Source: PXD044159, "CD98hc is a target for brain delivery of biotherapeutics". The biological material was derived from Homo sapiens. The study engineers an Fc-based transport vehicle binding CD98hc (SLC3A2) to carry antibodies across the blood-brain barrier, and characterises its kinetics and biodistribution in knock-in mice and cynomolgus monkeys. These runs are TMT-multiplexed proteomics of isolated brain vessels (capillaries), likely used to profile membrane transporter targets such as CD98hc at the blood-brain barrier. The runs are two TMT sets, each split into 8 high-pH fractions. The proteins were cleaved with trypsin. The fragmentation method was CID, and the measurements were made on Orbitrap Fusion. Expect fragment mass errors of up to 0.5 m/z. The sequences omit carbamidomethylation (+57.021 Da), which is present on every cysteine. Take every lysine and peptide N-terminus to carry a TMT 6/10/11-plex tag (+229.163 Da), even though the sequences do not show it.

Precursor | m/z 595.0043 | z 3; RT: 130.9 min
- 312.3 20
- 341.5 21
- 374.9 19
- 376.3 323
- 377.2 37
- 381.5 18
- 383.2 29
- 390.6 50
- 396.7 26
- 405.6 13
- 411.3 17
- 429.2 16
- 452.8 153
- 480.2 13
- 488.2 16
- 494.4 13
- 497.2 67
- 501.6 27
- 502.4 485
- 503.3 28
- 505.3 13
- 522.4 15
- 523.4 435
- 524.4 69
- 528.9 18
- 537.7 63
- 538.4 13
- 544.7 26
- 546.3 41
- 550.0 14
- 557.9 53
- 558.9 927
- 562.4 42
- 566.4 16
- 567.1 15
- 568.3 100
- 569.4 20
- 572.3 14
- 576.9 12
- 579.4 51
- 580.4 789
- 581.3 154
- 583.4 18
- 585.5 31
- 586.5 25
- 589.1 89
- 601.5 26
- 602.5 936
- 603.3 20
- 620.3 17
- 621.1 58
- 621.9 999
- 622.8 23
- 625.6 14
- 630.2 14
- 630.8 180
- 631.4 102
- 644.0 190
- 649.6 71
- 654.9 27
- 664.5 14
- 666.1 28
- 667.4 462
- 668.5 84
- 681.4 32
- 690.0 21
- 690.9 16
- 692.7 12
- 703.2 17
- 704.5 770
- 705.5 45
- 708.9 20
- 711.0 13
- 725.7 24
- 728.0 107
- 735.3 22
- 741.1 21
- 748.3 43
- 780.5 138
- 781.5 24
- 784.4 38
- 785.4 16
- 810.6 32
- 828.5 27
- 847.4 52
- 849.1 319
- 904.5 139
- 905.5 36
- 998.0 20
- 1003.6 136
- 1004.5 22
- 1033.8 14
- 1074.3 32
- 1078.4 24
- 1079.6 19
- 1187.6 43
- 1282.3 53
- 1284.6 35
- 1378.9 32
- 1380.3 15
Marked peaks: 376.3 -> y1 | 377.2 -> y1 M+1 | 452.8 -> b6++ | 502.4 -> b7++ | 523.4 -> y2 | 524.4 -> y2 M+1 | 558.9 -> b8++ | 562.4 -> y3-H2O | 580.4 -> y3 | 581.3 -> y3 M+1 | 589.1 -> precursor-H2O+++ | 602.5 -> b9++ | 621.9 -> b10-H2O++ | 630.8 -> b10++ | 667.4 -> y4 | 668.5 -> y4 M+1 | 704.5 -> b11++ | 780.5 -> y5 | 781.5 -> y5 M+1 | 847.4 -> b5 | 904.5 -> b6 | 905.5 -> b6 M+1 | 1003.6 -> b7 | 1004.5 -> b7 M+1
Top hit: CMVQVGVISGFK
Posterior probability: 99%
Elemental formula: C74[13C]8H137N17[15N]2O20S2 | Calculated monoisotopic mass: 1781.9938 Da | Bonds covered: 7 of 11 | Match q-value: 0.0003 | Species: Homo sapiens | Order taken from the database: C1-V5